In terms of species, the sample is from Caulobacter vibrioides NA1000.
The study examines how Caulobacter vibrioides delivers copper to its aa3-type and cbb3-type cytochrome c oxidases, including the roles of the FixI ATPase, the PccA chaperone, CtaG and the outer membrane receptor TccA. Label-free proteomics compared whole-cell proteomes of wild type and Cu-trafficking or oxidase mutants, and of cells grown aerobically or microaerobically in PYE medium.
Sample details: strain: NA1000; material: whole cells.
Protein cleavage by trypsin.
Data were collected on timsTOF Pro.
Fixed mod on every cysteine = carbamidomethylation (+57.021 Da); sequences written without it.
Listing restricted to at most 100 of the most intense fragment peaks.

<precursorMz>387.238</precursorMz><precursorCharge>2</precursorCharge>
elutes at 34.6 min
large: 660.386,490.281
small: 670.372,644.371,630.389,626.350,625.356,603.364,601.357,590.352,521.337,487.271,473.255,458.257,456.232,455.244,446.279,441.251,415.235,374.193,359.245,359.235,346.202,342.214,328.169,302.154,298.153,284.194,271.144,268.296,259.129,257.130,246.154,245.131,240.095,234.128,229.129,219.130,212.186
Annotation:
y2-NH3	229.129
internal LM	245.131
y2	246.154
b3	284.194
internal GLM	302.154
y3-NH3	342.214
y3	359.245
b4	415.235
y4-NH3	473.255
y4	490.281
y5	603.364
y6	660.386
Candidate sequences:
1. IGLMLAR, 99%
Mods: none
Formula: C34H64N10O8S
Intensity explained: 79%
Protein match: Phosphomannomutase/phosphoglucomutase (CCNA_02347, A0A0H3CAF5)
Position in protein: 280-286
Taxon: Caulobacter vibrioides